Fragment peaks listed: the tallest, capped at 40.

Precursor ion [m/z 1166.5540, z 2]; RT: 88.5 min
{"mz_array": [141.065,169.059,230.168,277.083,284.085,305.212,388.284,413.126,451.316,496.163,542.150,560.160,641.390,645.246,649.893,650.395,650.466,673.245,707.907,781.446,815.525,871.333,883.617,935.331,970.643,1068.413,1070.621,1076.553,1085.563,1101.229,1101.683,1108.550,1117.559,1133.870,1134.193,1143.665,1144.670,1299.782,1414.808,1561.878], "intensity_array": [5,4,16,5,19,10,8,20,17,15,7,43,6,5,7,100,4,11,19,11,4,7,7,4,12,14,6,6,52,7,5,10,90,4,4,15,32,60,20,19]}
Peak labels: [(451.316, "y1 +K(+304.21)"), (883.617, "y2 +K(+304.21)"), (970.643, "y3 +S"), (1101.683, "y4 +M"), (1299.782, "y6 +PT"), (1414.808, "y7 +D"), (707.907, "y7++"), (1561.878, "y8 +F"), (781.446, "y8++"), (169.059, "b2-H3PO4"), (284.085, "b3-H3PO4"), (413.126, "b4-H3PO4"), (560.160, "b5-H3PO4"), (673.245, "b6-H3PO4"), (935.331, "b8-H3PO4"), (1117.559, "precursor-H3PO4++"), (277.083, "int(EM(+15.99))"), (305.212, "intact tag")]
First choice: (+42.01)-S(+79.97)GDEM(+15.99)IFDPTMSK(+304.21)K(+304.21) (99%)
Chemical formula: C85[13C]14H161N18[15N]4O35PS2; Monoisotopic mass: 2331.1025 Da; Precursor error: -3.9 ppm; Measured neutral mass: 2331.093 Da

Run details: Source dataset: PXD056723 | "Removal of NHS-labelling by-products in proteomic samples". Organisms in this study: Homo sapiens and Bos taurus. Sample conditions: strain: Expi293; material: cell line tryptic peptides; treatment: pooled quench conditions; extract: phosphopeptide enriched (Zr IMAC); pooled channels: Tris, hydroxylamine, methylamine quench. Proteins were digested with trypsin. Fragmentation: HCD; instrument: Orbitrap Ascend.